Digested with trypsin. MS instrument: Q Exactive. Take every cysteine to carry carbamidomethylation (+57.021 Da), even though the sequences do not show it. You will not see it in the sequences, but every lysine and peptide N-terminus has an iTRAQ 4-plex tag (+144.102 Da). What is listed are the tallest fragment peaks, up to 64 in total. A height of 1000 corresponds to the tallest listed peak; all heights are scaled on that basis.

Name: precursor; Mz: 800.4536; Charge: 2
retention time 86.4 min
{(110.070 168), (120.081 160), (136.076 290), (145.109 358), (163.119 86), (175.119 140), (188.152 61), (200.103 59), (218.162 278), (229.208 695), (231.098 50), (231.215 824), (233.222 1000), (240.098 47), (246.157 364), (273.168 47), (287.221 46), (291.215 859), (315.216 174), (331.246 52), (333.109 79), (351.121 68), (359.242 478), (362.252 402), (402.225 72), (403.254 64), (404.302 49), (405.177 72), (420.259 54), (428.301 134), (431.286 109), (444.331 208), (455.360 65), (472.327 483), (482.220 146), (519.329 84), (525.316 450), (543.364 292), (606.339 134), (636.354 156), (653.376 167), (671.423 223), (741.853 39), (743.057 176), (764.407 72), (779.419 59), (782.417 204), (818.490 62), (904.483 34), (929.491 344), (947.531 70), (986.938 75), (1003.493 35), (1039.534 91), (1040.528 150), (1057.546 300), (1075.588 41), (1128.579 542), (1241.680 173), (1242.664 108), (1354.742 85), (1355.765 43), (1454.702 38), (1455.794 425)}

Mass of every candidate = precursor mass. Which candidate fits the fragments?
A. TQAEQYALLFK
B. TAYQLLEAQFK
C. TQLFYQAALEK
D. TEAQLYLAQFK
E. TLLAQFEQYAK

Answer: E
Count of matched b and y ions: 3 for A, 3 for B, 4 for C, 3 for D and 18 for E.

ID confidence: firm
Interpreted peaks: 291.22 is y1, 362.25 is y2, 525.32 is y3, 653.38 is y4, 782.42 is y5, 929.49 is y6, 1057.55 is y7, 1128.58 is y8, 1241.68 is y9, 1354.74 is y10, 246.16 is b1, 359.24 is b2, 472.33 is b3, 543.36 is b4, 671.42 is b5, 818.49 is b6, 947.53 is b7, 1075.59 is b8, 636.35 is y4-17, 764.41 is y5-18, 1039.53 is y7-18, 1040.53 is y7-17, 218.16 is a1, 331.25 is a2, 444.33 is a3, 200.10 is internal AQ, 405.18 is internal QFE, 120.08 is Imm-F, 136.08 is Imm-Y, 145.11 is tag ion